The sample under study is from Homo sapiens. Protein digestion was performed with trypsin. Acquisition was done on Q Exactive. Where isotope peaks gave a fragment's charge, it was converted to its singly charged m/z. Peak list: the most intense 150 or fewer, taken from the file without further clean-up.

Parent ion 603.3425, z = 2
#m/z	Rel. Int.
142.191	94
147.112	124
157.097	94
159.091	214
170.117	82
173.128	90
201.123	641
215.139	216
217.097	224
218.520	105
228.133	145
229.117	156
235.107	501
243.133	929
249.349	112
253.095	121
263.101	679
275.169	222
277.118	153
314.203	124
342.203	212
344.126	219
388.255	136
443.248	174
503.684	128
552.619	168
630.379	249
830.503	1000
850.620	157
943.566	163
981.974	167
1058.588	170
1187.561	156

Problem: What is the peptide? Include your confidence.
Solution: FDISILEIQK
Conf.: very strong
Other possibilities: -

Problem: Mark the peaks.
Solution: 830.503 (y(7)) | 263.101 (b(2)) | 235.107 (a(2)) | 630.379 (y(5)) | 275.169 (y(2)) | 443.248 (int SILE) | 1058.588 (y(9)) | 943.566 (y(8)) | 388.255 (y(3)) | 147.112 (y(1)) | 314.203 (int ISI)

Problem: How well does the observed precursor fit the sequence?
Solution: The calculated value is m/z 603.3424, and the resulting error is +0.1 ppm.

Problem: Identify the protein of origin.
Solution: Stress-70 protein, mitochondrial (HSPA9, P38646), residues 250 to 259.

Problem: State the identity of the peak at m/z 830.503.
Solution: Peak m/z 830.503 -> y(7): the last 7 residues (SILEIQK), charge 1+.